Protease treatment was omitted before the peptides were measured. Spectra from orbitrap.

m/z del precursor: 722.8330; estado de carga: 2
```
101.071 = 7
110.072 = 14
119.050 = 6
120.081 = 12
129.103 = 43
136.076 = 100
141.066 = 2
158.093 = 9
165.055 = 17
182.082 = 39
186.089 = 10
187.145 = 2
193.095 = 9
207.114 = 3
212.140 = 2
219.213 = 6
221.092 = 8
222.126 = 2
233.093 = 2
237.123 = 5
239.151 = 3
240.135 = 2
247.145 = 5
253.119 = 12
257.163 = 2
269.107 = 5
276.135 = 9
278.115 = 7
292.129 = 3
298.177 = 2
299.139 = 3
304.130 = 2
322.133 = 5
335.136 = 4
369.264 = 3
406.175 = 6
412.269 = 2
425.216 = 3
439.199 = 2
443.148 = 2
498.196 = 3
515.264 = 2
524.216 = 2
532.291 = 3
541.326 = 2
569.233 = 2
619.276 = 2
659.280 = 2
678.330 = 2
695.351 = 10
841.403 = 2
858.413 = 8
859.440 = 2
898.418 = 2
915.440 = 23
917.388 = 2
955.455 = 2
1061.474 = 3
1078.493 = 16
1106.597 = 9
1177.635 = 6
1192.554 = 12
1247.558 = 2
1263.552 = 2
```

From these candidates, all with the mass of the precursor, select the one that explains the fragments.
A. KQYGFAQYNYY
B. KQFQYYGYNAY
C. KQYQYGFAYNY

Option B, KQFQYYGYNAY.

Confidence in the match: very high, 99%
Assignments:
| m/z | ion |
|---|---|
| 101.071 | immonium Q |
| 120.081 | immonium F |
| 136.076 | immonium Y |
| 158.093 | int NA-CO |
| 182.082 | y1 |
| 186.089 | int NA |
| 221.092 | int YG |
| 239.151 | b2-H2O |
| 240.135 | b2-NH3 |
| 253.119 | y2 |
| 257.163 | b2 |
| 276.135 | int QF |
| 278.115 | int YN |
| 292.129 | int QY |
| 335.136 | int GYN |
| 406.175 | int GYNA |
| 439.199 | int FQY |
| 515.264 | b4-NH3 |
| 532.291 | b4 |
| 678.330 | b5-NH3 |
| 695.351 | b5 |
| 841.403 | b6-NH3 |
| 858.413 | b6 |
| 898.418 | b7-NH3 |
| 915.440 | b7 |
| 1061.474 | b8-NH3 |
| 1078.493 | b8 |
| 1192.554 | b9 |